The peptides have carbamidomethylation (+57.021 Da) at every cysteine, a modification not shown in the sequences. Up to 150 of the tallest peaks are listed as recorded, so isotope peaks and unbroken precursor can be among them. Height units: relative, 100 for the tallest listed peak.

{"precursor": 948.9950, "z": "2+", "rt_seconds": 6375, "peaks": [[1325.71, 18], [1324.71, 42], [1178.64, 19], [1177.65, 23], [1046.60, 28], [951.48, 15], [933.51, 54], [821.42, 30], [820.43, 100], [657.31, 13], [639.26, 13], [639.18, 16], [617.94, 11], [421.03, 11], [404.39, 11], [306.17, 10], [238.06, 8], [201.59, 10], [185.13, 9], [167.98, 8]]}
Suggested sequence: LAMQEFMILPVGASSFR
Match confidence: good, 90%
Mods: none | Precursor error: +6.2 ppm | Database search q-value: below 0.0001 | Measured neutral mass: 1895.975 Da | Order taken from the database: L1-A2, M3-E5, P10-R17
Peak annotations:
  185.13 b(2)+
  820.43 y(8)+
  933.51 y(9)+
  1046.60 y(10)+
  1177.65 y(11)+
  1178.64 y(11)+ 13C
  1324.71 y(12)+
  1325.71 y(12)+ 13C

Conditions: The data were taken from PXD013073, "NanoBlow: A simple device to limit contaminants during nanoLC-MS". Taxon: Mus musculus. The sample: material: brain tryptic digest; dose: 100 ng peptide injected. The proteins were cleaved with trypsin. Fragmentation by HCD; spectra measured on Q Exactive.